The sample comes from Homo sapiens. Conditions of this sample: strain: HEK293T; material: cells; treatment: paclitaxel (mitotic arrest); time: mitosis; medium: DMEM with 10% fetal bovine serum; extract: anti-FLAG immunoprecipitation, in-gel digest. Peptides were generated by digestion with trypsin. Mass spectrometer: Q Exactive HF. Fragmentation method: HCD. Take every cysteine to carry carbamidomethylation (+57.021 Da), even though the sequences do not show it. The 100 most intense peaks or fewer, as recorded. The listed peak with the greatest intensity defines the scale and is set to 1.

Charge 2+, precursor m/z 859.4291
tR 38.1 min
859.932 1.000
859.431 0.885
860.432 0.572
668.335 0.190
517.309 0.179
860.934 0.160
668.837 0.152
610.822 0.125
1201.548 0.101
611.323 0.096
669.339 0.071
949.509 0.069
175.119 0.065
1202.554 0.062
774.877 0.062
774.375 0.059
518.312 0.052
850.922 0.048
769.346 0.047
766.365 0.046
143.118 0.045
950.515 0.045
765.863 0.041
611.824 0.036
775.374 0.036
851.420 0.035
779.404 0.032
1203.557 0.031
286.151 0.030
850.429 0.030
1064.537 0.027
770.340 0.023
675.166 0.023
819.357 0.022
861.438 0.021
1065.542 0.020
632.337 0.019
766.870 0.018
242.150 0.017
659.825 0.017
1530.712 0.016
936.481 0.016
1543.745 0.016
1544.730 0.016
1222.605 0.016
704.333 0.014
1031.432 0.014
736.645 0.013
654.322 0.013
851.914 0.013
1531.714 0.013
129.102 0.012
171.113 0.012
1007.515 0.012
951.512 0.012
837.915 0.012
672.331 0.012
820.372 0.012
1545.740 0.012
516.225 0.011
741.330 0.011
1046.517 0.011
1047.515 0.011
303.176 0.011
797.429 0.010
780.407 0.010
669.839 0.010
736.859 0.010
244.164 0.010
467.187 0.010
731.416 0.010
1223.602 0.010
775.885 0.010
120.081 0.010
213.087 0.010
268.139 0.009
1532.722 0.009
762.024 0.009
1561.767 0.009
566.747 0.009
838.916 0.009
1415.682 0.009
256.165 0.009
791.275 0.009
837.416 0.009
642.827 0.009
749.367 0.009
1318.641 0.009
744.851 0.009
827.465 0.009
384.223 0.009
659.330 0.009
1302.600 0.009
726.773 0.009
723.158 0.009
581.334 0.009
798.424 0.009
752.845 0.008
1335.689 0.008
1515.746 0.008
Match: GIPDDRDGLFDTIQR, 0.99
Modified residues: none; Elemental formula: C73H116N22O26; Mass error: +0.3 ppm; Matched intensity: 90%; Bond coverage: 11 of 14; Measured neutral mass: 1716.844 Da
Peak annotations:
mz,ion
120.08,immonium F
143.12,a2
171.11,b2
175.12,y1
213.09,PD internal
242.15,IQ internal
286.15,y2-NH3
303.18,y2
517.31,y4
518.31,y4+i
610.82,y10^2
611.32,y10^2+i
611.82,y10^2+2i
632.34,y5
654.32,b6
659.33,y11-H2O^2
659.83,y11-NH3^2
668.34,y11^2
668.84,y11^2+i
669.34,y11^2+2i
669.84,y11^2+3i
765.86,y13-NH3^2
766.37,y13-NH3^2+i
766.87,y13-NH3^2+2i
769.35,b7
774.38,y13^2
774.88,y13^2+i
775.37,y13^2+2i
779.40,y6
780.41,y6+i
850.43,parent-H2O^2
850.92,parent-NH3^2
851.42,parent-NH3^2+i
851.91,parent-NH3^2+2i
859.43,parent^2
859.93,parent^2+i
860.43,parent^2+2i
860.93,parent^2+3i
949.51,y8
950.52,y8+i
951.51,y8+2i
1046.52,y9-H2O
1047.52,y9-H2O+i
1064.54,y9
1065.54,y9+i
1201.55,b11
1202.55,b11+i
1203.56,b11+2i
1302.60,b12
1318.64,y11-NH3
1415.68,b13
1515.75,a14
1530.71,y13-NH3
1531.71,y13-NH3+i
1532.72,y13-NH3+2i
1543.75,b14